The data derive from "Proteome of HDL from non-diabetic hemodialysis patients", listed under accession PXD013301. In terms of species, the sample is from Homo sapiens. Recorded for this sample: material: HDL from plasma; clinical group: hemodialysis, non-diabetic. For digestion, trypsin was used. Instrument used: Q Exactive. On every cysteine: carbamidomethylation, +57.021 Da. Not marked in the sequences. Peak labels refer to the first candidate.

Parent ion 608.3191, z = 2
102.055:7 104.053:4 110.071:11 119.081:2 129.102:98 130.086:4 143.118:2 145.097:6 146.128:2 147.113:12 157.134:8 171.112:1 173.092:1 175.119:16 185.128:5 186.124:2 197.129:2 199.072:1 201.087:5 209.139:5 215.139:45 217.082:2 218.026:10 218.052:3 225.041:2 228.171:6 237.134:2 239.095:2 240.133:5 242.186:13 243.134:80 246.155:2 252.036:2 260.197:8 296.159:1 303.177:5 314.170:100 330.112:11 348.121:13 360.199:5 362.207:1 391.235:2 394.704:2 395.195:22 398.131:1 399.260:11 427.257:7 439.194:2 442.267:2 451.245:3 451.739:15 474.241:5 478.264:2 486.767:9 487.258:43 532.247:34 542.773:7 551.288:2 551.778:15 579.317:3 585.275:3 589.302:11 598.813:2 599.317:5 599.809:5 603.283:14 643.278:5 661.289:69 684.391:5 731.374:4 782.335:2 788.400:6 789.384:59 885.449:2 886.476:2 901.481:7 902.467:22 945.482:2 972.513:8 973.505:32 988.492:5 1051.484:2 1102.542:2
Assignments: no ion series assigned
Proposed sequence: unassigned
Observed mass: 1214.624 Da